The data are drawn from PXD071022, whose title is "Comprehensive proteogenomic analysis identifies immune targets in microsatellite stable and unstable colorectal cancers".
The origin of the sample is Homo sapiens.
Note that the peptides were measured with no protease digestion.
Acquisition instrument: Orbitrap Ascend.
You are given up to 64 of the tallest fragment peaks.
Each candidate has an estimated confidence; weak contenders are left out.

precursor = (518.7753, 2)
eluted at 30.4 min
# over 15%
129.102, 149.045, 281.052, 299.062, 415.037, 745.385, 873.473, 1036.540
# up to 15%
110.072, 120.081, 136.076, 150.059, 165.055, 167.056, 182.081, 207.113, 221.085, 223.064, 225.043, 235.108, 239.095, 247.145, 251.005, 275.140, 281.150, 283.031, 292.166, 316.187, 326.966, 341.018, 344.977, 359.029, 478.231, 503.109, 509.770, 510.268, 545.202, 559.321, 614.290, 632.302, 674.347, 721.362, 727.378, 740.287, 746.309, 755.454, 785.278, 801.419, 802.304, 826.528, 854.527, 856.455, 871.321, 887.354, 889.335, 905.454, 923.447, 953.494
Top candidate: YKADRSPSL (0.99)
PTMs: none
Elemental formula: C45H73N13O15
Explained intensity: 37%
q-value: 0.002
From protein: Protein TASOR 2 (TASOR2, Q5VWN6)
Protein positions: 214-222
Taxon: Homo sapiens
Neutral mass: 1035.536 Da
Order not shown by the fragments: R5-S6, P7-S8
Peak annotations:
136.076 Y immonium
275.140 b2-NH3
292.166 b2
316.187 y3
478.231 b4
509.770 precursor-H2O^2+
559.321 y5
674.347 y6
721.362 b6
727.378 y7-H2O
745.385 y7
856.455 y8-NH3
873.473 y8
905.454 b8
1036.540 precursor